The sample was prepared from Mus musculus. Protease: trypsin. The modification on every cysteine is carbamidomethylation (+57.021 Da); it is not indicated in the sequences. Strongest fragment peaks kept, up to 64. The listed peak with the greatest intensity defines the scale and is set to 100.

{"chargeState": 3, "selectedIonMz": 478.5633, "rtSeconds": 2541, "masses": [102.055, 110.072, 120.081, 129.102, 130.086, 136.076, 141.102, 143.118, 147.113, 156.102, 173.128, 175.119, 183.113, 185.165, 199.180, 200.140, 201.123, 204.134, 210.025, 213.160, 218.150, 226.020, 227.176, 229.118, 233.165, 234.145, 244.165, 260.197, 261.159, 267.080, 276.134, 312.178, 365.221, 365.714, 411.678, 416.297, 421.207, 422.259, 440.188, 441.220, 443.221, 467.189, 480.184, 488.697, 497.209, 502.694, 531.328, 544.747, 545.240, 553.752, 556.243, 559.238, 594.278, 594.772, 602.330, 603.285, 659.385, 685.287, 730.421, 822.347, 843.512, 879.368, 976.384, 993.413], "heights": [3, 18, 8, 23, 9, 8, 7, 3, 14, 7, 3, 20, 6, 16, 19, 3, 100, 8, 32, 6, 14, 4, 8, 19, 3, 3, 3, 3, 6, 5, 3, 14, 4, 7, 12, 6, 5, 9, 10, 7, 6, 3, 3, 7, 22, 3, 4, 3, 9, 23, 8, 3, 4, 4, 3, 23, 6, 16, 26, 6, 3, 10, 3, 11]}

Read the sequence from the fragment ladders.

A precursor at m/z 478.5633 with charge 3+ means a neutral mass of 1432.668 Da.

y series, read from the C-terminus, beginning at water plus a proton (19.018):
y1 175.119: +156.101 = R
y2 312.178: +137.059 = H
y3 441.220: +129.042 = E
y4 556.243: +115.023 = D
y5 685.287: +129.044 = E
y6 822.347: +137.060 = H
y7 879.368: +57.021 = G
y8 993.413: +114.045 = N
Delta (MH+ - last y): 440.26 = a stretch of undetermined residues

These steps get as far as [440.26 Da]NGHEDEHR, leaving the gaps open.

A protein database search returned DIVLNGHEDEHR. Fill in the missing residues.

440.26 = DIVL (calculated 440.263)
Total: 1432.670 Da calculated, 1432.668 Da from the precursor.

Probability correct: 99%
Explained peaks:
imm. E	102.055
imm. H	110.072
y1	175.119
internal IV-CO	185.165
a2	201.123
internal IV	213.160
b2	229.118
y2	312.178
y6^2	411.678
y7^2	440.188
y3	441.220
y8-NH3^2	488.697
y8^2	497.209
y9-H2O^2	544.747
y9-NH3^2	545.240
y9^2	553.752
y4	556.243
y10-H2O^2	594.278
y10-NH3^2	594.772
y10^2	603.285
y5	685.287
y6	822.347
y7	879.368
y8-NH3	976.384
y8	993.413